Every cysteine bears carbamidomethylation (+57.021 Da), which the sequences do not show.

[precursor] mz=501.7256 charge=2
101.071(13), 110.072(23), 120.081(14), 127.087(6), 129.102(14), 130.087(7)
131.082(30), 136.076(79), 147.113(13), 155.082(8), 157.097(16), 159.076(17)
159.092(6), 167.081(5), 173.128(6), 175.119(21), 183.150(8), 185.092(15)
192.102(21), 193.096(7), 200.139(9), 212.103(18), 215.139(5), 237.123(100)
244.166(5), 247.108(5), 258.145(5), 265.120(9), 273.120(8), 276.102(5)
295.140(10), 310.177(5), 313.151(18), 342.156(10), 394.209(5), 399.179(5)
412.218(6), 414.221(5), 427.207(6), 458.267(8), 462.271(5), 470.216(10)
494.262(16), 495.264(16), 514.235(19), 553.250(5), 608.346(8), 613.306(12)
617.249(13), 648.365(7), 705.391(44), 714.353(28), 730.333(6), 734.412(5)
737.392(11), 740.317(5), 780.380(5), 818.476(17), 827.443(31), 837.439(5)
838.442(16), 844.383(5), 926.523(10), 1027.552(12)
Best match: SANLM[+15.9949]AGHW
ID confidence: 0.90
Alternative assignments: n/a
Mods: oxidation on M5 | Calculated monoisotopic mass: 1001.4389 Da | Share of listed intensity explained: 16% | Cleavages seen: 6 of 8 | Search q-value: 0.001 | Neutral mass: 1001.437 Da | Cleavage: one end was not made by the enzyme
Fragment annotation: [(110.072, "Imm-H"), (131.082, "a2"), (159.076, "b2"), (159.092, "Imm-W"), (273.120, "b3"), (342.156, "y2"), (399.179, "y3"), (470.216, "y4"), (553.250, "y5-CH4SO"), (617.249, "y5"), (730.333, "y6"), (780.380, "y7-CH4SO"), (844.383, "y7")]

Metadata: Enzymatic digestion was performed using trypsin. Fragment ions were generated by HCD.